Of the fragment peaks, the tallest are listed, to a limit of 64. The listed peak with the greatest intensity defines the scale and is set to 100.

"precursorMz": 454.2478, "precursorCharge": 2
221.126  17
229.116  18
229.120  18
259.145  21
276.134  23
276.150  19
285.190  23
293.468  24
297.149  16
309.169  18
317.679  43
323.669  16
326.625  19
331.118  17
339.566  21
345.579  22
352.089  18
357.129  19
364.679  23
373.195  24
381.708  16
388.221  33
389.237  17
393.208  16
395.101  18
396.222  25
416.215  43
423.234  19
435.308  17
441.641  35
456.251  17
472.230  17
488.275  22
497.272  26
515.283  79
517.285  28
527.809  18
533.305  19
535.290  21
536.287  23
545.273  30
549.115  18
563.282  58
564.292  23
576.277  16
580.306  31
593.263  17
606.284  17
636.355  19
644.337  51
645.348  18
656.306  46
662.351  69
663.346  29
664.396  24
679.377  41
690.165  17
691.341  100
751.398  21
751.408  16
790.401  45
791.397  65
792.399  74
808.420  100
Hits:
  VGKETFQV: 0.99
Molecular formula: C41H66N10O13; Calculated monoisotopic mass: 906.4811 Da; Matched intensity: 32%; Bonds covered: 6 of 7; Protein match: Actin-binding protein IPP (Ipp, P28575); Residues: 43-50; Protein's organism: Mus musculus
Annotation:
mz,ion
393.21,y3
751.40,y6
808.42,y7
285.19,b3
515.28,b5
662.35,b6
790.40,b7
229.12,y2-NH3
606.28,y5-NH3
791.40,y7-NH3
396.22,b4-H2O
497.27,b5-H2O
644.34,b6-H2O
416.22,int(GKET)

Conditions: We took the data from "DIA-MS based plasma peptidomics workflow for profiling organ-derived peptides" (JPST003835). The sample analysed here came from Mus musculus. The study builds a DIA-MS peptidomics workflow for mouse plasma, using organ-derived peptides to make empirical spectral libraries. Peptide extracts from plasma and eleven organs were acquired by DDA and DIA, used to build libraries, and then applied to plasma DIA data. Recorded for this sample: material: plasma; extract: endogenous peptide extract. Note that the peptides were measured with no protease digestion. The instrument in this experiment was timsTOF HT.